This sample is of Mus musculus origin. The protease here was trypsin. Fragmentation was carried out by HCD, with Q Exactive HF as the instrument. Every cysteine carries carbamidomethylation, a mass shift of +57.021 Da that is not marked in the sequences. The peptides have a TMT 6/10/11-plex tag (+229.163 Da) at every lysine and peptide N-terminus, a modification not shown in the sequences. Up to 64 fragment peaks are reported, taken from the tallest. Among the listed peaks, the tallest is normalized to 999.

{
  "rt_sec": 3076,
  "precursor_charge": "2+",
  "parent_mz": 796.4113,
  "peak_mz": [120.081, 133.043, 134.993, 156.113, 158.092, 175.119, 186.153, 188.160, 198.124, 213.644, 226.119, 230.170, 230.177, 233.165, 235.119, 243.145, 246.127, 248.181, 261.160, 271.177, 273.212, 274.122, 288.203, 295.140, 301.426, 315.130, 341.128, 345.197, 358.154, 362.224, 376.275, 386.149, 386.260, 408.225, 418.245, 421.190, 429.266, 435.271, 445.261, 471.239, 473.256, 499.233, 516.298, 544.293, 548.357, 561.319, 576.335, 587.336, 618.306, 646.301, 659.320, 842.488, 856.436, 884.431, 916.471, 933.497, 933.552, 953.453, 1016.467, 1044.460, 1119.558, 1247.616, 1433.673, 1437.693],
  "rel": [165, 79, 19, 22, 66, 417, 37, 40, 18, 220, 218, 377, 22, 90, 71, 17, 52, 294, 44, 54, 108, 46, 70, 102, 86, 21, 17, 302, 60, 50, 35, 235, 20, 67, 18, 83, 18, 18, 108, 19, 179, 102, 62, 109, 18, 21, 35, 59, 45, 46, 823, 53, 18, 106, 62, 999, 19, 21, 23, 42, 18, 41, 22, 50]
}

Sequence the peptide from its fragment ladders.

The neutral mass of the precursor (m/z 796.4113, 2+) is 1590.808 Da.

y ions in order from the C-terminus, measured from water plus a proton (19.018):
y1 175.119: +156.101 = R
y2 288.203: +113.084 = L/I
y3 435.271: +147.068 = F
y4 548.357: +113.086 = L/I
y? 933.497: +385.140 = a gap, not read here
y? 1119.558: +186.061 = a gap, perhaps W, or A + D, or E + G
y? 1247.616: +128.058 = Q
Remainder from the last y ion to MH+: 344.20 = D with the terminal +229.16

Beginning at a proton (1.007), read the b ions from the N-terminus:
b1 345.197: +344.190 = D with the terminal +229.16
b2 473.256: +128.059 = Q
b3 544.293: +71.037 = A
b4 659.320: +115.027 = D
b6 884.431: +225.111 = a gap, perhaps P + Q
b7 1044.460: +160.029 = C(+57.02)

Result: DQAD[gap 225.111]CLFLR, incomplete where a mass is shown. L is written for L/I.

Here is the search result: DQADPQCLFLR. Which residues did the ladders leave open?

225.111: PQ, 225.111 by calculation
Whole peptide: calculated 1590.803 Da, measured 1590.808.

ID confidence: secure
Marked peaks:
933.50,y7
659.32,b4
175.12,y1
230.17,tag ion
345.20,b1
386.15,internal-PQC
226.12,internal-PQ
473.26,b2
120.08,Imm-F
544.29,b3
445.26,a2
884.43,b6
499.23,internal-PQCL
233.17,internal-LF-CO
421.19,internal-CLF
133.04,Imm-C(cam)
288.20,y2
158.09,y1-NH3
916.47,y7-NH3
516.30,a3
271.18,y2-NH3
246.13,internal-CL-CO
646.30,internal-PQCLF
274.12,internal-CL
261.16,internal-LF
1044.46,b7
1247.62,y10
1016.47,a7
315.13,internal-QAD
1119.56,y9
435.27,y3
418.25,y3-NH3
856.44,a6
548.36,y4
198.12,internal-PQ-CO